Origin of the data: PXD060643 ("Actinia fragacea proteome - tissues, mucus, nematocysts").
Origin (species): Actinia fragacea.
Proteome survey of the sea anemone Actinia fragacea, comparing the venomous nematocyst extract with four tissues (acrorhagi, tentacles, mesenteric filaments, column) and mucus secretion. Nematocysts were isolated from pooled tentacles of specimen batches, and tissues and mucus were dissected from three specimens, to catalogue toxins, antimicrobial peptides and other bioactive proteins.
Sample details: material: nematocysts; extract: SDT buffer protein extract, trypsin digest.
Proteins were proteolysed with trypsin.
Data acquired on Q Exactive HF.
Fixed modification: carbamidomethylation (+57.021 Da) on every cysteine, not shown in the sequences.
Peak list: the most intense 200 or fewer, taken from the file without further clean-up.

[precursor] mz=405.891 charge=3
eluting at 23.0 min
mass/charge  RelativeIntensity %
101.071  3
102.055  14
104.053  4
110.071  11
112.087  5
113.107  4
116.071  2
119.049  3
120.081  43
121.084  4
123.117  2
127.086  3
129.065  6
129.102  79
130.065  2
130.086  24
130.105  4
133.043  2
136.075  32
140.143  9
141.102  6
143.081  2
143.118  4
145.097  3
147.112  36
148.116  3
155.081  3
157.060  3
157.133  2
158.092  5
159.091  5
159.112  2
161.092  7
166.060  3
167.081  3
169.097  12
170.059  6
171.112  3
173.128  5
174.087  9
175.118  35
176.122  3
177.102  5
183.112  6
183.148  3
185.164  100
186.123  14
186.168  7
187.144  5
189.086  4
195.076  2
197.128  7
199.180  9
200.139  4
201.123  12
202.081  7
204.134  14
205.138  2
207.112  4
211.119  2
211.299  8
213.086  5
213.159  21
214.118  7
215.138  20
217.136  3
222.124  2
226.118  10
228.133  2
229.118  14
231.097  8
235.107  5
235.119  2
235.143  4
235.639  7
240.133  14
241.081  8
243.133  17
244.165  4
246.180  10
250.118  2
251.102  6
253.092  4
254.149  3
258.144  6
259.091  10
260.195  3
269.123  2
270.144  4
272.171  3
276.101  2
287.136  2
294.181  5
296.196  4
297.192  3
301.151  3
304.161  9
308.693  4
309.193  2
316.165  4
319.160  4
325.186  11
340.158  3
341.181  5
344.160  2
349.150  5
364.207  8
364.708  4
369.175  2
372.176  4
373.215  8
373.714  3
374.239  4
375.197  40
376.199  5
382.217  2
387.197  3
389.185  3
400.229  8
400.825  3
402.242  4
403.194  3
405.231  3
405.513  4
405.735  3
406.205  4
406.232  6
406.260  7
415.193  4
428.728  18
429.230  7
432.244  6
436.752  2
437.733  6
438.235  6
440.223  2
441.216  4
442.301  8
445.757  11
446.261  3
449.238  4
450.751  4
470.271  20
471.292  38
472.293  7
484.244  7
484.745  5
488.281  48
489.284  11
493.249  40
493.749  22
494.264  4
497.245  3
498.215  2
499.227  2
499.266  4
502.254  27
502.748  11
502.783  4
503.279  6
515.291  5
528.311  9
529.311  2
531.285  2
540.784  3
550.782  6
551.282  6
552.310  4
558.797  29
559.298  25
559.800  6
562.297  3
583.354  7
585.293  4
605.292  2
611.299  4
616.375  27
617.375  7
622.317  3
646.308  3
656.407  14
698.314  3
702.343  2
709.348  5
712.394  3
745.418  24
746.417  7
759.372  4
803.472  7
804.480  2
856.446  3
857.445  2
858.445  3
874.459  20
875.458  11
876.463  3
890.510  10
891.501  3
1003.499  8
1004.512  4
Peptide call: VLEEEKLAER
Assignment confidence: secure, 99%
Mods: none | Elemental formula: C52H90N14O19 | Calculated monoisotopic mass: 1214.6507 Da | Cleavages seen: 9 of 9 | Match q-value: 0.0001 | Precursor neutral mass: 1214.651 Da
Peaks accounted for:
mz,ion
102.055,imm. E
112.087,imm. R-NH3
158.092,y1-NH3
175.118,y1
176.122,y1 iso1
185.164,a2
186.168,a2 iso1
213.159,b2
235.639,y4-H2O^2+
287.136,y2-NH3
304.161,y2
308.693,y5^2+
309.193,y5^2+ iso1
364.207,y6-H2O^2+
364.708,y6-H2O^2+ iso1
372.176,int(LEE)
373.215,y6^2+
373.714,y6^2+ iso1
375.197,y3
376.199,y3 iso1
428.728,y7-H2O^2+
429.230,y7-H2O^2+ iso1
437.733,y7^2+
438.235,y7^2+ iso1
470.271,y4-H2O
488.281,y4
489.284,y4 iso1
493.249,y8-H2O^2+
493.749,y8-H2O^2+ iso1
502.254,y8^2+
558.797,y9^2+
559.298,y9^2+ iso1
559.800,y9^2+ iso2
616.375,y5
617.375,y5 iso1
745.418,y6
746.417,y6 iso1
856.446,y7-H2O
857.445,y7-H2O iso1
858.445,y7-H2O iso2
874.459,y7
875.458,y7 iso1
876.463,y7 iso2
1003.499,y8
1004.512,y8 iso1